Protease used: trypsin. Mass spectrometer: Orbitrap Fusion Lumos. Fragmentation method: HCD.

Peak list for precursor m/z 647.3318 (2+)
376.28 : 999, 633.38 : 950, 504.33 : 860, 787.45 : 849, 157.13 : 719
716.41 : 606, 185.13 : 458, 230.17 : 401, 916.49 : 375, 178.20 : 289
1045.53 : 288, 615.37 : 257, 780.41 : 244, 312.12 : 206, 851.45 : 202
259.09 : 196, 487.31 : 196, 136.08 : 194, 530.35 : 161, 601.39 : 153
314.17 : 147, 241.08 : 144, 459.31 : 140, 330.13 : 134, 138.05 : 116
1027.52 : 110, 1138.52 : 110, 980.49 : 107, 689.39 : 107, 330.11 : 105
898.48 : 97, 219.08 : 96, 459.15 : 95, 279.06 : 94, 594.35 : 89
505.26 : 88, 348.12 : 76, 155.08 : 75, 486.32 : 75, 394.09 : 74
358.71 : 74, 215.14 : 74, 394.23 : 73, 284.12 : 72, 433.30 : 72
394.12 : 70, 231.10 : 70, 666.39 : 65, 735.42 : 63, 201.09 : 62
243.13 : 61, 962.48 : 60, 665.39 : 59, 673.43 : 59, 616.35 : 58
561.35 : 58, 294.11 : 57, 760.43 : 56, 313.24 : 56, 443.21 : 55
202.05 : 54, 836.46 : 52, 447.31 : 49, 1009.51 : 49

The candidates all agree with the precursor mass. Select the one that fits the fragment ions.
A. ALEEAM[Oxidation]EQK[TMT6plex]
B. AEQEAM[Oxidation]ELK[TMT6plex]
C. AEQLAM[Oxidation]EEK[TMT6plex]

Pick A, ALEEAM[Oxidation]EQK[TMT6plex].

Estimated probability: 99%
Assigned peaks:
* 157.13 = a2
* 185.13 = b2
* 201.09 = internal-EA
* 215.14 = internal-LE-CO
* 219.08 = internal-AM[Oxidation]
* 230.17 = intact tag
* 231.10 = internal-EE-CO
* 241.08 = internal-EE-H2O
* 243.13 = internal-LE
* 259.09 = internal-EE
* 312.12 = internal-EEA-H2O
* 314.17 = b3
* 330.11 = internal-EAM[Oxidation]-H2O
* 330.13 = internal-EEA
* 348.12 = internal-EAM[Oxidation]
* 376.28 = y1
* 443.21 = b4
* 486.32 = y2-H2O
* 487.31 = y2-NH3
* 504.33 = y2
* 615.37 = y3-H2O
* 616.35 = y3-NH3
* 633.38 = y3
* 716.41 = y4-CH4SO
* 780.41 = y4
* 787.45 = y5-CH4SO
* 851.45 = y5
* 916.49 = y6-CH4SO
* 962.48 = y6-H2O
* 980.49 = y6
* 1045.53 = y7-CH4SO